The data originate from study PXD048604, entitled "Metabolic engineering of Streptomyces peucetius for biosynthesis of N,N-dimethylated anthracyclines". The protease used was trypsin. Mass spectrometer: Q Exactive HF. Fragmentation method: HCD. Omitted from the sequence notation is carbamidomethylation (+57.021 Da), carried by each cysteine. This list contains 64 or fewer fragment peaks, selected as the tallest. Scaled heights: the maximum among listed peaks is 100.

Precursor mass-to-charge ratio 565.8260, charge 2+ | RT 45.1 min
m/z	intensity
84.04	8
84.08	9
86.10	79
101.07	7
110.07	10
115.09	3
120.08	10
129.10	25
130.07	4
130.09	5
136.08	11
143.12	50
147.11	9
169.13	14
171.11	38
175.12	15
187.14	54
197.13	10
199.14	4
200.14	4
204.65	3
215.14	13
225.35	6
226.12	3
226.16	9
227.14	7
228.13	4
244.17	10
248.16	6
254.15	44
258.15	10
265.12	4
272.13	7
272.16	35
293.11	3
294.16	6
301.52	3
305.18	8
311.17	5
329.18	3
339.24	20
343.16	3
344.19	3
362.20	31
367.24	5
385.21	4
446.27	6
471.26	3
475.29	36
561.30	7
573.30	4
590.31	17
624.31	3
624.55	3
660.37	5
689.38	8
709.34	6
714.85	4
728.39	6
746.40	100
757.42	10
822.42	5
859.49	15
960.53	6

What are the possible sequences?
GLTIGVDIGGTK
Conf.: high, 99%

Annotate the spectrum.
| m/z | ion |
|---|---|
| 147.11 | y1 |
| 248.16 | y2 |
| 305.18 | y3 |
| 362.20 | y4 |
| 475.29 | y5 |
| 590.31 | y6 |
| 689.38 | y7 |
| 746.40 | y8 |
| 859.49 | y9 |
| 960.53 | y10 |
| 171.11 | b2 |
| 272.16 | b3 |
| 129.10 | y1-H2O |
| 130.09 | y1-NH3 |
| 344.19 | y4-H2O |
| 573.30 | y6-NH3 |
| 728.39 | y8-H2O |
| 254.15 | b3-H2O |
| 367.24 | b4-H2O |
| 143.12 | a2 |
| 244.17 | a3 |
| 187.14 | int. LT-CO |
| 197.13 | int. LT-H2O |
| 215.14 | int. LT |
| 228.13 | int. IGG |
| 272.13 | int. GVD |
| 329.18 | int. IGGT |
| 343.16 | int. DIGG |
| 385.21 | int. IGVD |
| 84.08 | K-NH3 immonium |
| 86.10 | L/I immonium |

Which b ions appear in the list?
b2 and b3.